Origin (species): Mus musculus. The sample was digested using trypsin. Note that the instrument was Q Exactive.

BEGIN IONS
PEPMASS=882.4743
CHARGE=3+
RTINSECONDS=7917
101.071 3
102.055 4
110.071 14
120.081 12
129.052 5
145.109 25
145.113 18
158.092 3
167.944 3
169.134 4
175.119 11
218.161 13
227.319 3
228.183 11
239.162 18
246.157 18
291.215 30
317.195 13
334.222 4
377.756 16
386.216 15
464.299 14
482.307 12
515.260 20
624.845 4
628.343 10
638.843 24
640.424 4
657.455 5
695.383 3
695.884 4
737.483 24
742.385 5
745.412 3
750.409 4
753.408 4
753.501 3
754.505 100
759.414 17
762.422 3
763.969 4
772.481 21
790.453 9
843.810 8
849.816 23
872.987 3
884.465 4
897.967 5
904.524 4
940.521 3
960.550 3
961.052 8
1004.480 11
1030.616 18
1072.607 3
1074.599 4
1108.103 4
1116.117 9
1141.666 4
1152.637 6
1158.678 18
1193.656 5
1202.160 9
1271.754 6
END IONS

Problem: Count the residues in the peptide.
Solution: 18 residues.

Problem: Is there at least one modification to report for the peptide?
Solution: Yes, the peptide has an iTRAQ 4-plex tag on the N-terminus, phosphorylation on S3, an iTRAQ 4-plex tag on K9 and an iTRAQ 4-plex tag on K18.

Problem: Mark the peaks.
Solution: 754.505 is y5 | 291.215 is y1 | 145.109 is tag ion | 638.843 is b9-H3PO4²⁺ | 737.483 is y5-NH3 | 849.816 is prec-H3PO4³⁺ | 772.481 is y10²⁺ | 515.260 is b4-H3PO4 | 1030.616 is y7 | 246.157 is b1 | 1158.678 is y8 | 759.414 is b11-H3PO4²⁺ | 377.756 is y5²⁺ | 386.216 is b3-H3PO4 | 464.299 is int. PPLR | 317.195 is b2 | 218.161 is a1 | 120.081 is immonium F | 1004.480 is b8-H3PO4 | 628.343 is b5-H3PO4 | 1116.117 is y16-H3PO4²⁺ | 961.052 is y13²⁺+i | 1271.754 is y9 | 742.385 is b6-H3PO4 | 657.455 is y4 | 640.424 is y4-NH3 | 695.884 is b10-H3PO4²⁺+i | 102.055 is immonium E | 763.969 is y10-NH3²⁺ | 960.550 is y13²⁺ | 1072.607 is y15-H2O²⁺ | 101.071 is immonium Q | 695.383 is b10-H3PO4²⁺

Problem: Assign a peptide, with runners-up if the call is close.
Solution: (itraq4)-TAS(ph)EINFDK(itraq4)LQFEPPLRK(itraq4) (99%)

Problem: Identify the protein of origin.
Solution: Mitogen-activated protein kinase kinase kinase kinase 5 (Map4k5, Q8BPM2), residues 333 to 350.